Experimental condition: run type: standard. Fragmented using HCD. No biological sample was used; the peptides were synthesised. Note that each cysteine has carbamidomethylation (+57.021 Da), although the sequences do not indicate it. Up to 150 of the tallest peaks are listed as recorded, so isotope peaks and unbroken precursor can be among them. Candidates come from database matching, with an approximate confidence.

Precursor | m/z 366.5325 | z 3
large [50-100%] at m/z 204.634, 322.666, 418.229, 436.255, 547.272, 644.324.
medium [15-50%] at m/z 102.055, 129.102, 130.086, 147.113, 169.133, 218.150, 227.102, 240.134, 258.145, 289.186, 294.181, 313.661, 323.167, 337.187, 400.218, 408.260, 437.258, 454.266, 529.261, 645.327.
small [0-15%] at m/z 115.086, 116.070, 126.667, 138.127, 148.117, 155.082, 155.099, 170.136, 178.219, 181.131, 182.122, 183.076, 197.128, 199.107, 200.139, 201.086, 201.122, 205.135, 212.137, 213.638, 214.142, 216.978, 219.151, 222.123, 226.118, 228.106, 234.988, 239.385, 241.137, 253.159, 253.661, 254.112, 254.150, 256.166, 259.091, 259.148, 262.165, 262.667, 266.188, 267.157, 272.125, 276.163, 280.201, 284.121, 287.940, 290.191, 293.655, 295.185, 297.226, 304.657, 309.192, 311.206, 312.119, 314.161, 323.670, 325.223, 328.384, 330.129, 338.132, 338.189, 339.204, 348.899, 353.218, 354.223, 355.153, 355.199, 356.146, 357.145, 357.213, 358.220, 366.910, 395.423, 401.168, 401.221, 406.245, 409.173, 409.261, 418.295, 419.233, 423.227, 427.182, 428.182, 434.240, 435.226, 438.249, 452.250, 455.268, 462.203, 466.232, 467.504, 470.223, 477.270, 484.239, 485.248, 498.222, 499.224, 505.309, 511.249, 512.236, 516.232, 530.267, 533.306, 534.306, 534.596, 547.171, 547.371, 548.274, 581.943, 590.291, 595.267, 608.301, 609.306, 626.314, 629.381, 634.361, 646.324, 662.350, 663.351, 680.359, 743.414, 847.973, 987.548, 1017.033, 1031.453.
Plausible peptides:
1. EKPVPEEAAK (99%)
Theoretical neutral mass: 1096.5764 Da; Mass error: -0.7 ppm; Backbone bonds with an ion: 8 of 9
Fragment ions: 102.055 a1, 129.102 y1-H2O, 130.086 y1-NH3, 147.113 y1, 148.117 y1 13C, 169.133 int(PV-CO), 170.136 int(PV-CO) 13C, 183.076 int(EA-H2O), 197.128 int(PV), 199.107 int(PE-CO), 200.139 y2-H2O, 201.086 int(EA), 201.122 y2-NH3, 218.150 y2, 219.151 y2 13C, 227.102 int(PE), 228.106 int(PE) 13C, 240.134 b2-H2O, 241.137 b2-H2O 13C, 254.112 int(EAA-H2O), 258.145 b2, 259.091 int(EE), 259.148 b2 13C, 267.157 b5-H2O^2, 272.125 int(EAA), 276.163 b5^2, 289.186 y3, 290.191 y3 13C, 294.181 int(PVP), 295.185 int(PVP) 13C, 312.119 int(EEA-H2O), 313.661 y6-H2O^2, 314.161 y6-H2O^2 13C, 322.666 y6^2, 323.167 y6^2 13C, 323.670 y6^2 13C2, 325.223 int(KPV), 330.129 int(EEA), 337.187 b3-H2O, 338.132 int(PEE-H2O), 338.189 b3-H2O 13C, 355.199 b3, 356.146 int(PEE), 400.218 y4-H2O, 401.168 int(EEAA), 401.221 y4-H2O 13C, 418.229 y4, 419.233 y4 13C, 423.227 int(PVPE), 427.182 int(PEEA), 428.182 int(PEEA) 13C, 436.255 b4-H2O, 437.258 b4-H2O 13C, 454.266 b4, 455.268 b4 13C, 498.222 int(PEEAA), 499.224 int(PEEAA) 13C, 529.261 y5-H2O, 530.267 y5-H2O 13C, 533.306 b5-H2O, 534.306 b5-H2O 13C, 547.272 y5, 548.274 y5 13C, 626.314 y6-H2O, 644.324 y6, 645.327 y6 13C, 662.350 b6-H2O, 663.351 b6-H2O 13C, 680.359 b6